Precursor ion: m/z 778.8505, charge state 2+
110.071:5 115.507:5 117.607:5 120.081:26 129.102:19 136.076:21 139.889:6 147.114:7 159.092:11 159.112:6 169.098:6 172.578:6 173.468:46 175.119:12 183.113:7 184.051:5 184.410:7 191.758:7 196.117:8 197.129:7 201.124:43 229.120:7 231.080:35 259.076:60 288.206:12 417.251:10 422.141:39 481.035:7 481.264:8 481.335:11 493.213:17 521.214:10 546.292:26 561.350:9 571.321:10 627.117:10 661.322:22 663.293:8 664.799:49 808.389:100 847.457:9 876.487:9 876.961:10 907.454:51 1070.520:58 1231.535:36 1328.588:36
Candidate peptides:
1. EVPC[Carboxymethyl]YVFDEELR, 99%
Precursor mass error: -0.0 ppm
Cleavages seen: 10 of 11
Protein match: Cation-independent mannose-6-phosphate receptor (IGF2R, P11717)
Measured neutral mass: 1555.686 Da
Residues whose order the peaks leave open: E1-V2
Identified fragments:
  120.081 immonium F
  136.076 immonium Y
  175.119 y1+
  197.129 int. VP
  201.124 a2+
  229.120 b2+
  231.080 int. PC[Carboxymethyl]-CO
  259.076 int. PC[Carboxymethyl]
  288.206 y2+
  417.251 y3+
  422.141 int. PC[Carboxymethyl]Y
  546.292 y4+
  661.322 y5+
  664.799 y10++
  808.389 y6+
  907.454 y7+
  1070.520 y8+
  1231.535 y9+
  1328.588 y10+

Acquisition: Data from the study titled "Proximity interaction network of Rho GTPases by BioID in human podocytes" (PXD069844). The biological source of the sample is Homo sapiens. Sample conditions: material: immortalized podocytes, streptavidin pulldown; treatment: BioID bait Cdc42; genotype: wild type. Protease for the digest: trypsin. Mass spectrometer used: Orbitrap Fusion.